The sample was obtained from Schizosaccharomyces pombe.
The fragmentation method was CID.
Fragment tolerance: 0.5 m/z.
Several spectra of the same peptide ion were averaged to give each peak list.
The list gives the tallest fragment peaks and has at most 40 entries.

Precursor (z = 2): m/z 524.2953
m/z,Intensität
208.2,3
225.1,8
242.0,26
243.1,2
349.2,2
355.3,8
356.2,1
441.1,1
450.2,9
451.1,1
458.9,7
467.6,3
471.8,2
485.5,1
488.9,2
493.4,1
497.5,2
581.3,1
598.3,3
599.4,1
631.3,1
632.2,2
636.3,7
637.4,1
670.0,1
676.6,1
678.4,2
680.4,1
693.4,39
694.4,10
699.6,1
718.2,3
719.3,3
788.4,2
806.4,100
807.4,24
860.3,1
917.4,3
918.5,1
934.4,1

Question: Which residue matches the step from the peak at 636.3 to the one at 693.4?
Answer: Here the gap is 57.1, a match for glycine (G) with its residue mass of 57.0.

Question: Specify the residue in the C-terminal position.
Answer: K, that is, lysine.

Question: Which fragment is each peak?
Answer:
ion	m/z
b2-NH3+	225.1
b2+	242.0
y3+	349.2
b3+	355.3
b3+ isotope	356.2
y4+	450.2
y4+ isotope	451.1
y8-H2O++	458.9
y8++	467.6
b5+	598.3
b5+ isotope	599.4
y5+	636.3
y5+ isotope	637.4
y6+	693.4
y6+ isotope	694.4
y7-H2O+	788.4
y7+	806.4
y7+ isotope	807.4
y8-NH3+	917.4
y8-NH3+ isotope	918.5

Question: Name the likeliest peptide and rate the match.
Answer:
  LQLGWTTTK | very strong, 99%

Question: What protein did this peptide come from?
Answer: Eukaryotic translation initiation factor 3 subunit G (tif35, P78795), residues 99 to 107.

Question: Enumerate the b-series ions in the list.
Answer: b2, b3 and b5.

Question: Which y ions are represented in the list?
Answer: y3, y4, y5, y6, y7 and y8.